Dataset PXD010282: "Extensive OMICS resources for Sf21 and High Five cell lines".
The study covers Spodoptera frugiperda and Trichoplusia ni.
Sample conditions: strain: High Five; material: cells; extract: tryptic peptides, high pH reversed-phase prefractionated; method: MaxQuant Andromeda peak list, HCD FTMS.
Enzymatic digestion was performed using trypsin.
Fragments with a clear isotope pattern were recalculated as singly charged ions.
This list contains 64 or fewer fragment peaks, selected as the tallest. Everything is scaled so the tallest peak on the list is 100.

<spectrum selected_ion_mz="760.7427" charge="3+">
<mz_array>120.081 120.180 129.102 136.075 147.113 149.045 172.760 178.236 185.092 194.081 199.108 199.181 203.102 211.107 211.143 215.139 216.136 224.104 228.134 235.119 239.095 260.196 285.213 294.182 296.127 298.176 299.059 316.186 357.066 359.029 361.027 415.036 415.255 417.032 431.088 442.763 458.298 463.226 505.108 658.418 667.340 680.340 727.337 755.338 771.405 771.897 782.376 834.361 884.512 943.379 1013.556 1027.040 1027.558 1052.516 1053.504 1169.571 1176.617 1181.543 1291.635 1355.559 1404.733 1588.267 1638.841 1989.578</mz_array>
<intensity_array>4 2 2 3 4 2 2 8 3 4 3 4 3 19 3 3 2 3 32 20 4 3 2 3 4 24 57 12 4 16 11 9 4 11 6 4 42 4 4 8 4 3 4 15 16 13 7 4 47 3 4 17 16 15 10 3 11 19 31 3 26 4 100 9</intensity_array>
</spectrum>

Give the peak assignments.
129.102 [y1-H2O]; 136.075 [imm Y]; 147.113 [y1]; 185.092 [TT-H2O internal]; 199.108 [PT internal]; 203.102 [TT internal]; 211.107 [b2-NH3]; 211.143 [LP internal]; 215.139 [TI internal]; 228.134 [b2]; 235.119 [PH internal]; 260.196 [y2]; 298.176 [SLP internal]; 316.186 [TTI internal]; 415.255 [TTIV internal]; 442.763 [y8++]; 458.298 [y4]; 658.418 [y6]; 755.338 [PHLDYE internal]; 771.405 [y13++]; 884.512 [y8]; 1013.556 [y9]; 1027.040 [y18++]; 1176.617 [y10]; 1291.635 [y11]; 1404.733 [y12]; 1638.841 [y14]

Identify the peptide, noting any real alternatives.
{"VQTTIVPHLDYEPESLPTIK": "secure, 99%"}

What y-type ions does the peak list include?
y1, y2, y4, y6, y8, y9, y10, y11, y12, y13, y14 and y18.

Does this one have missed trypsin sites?
None.

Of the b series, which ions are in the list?
b2.

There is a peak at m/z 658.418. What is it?
m/z 658.418 is labelled y6, which refers to the last 6 residues (SLPTIK), charge 1+.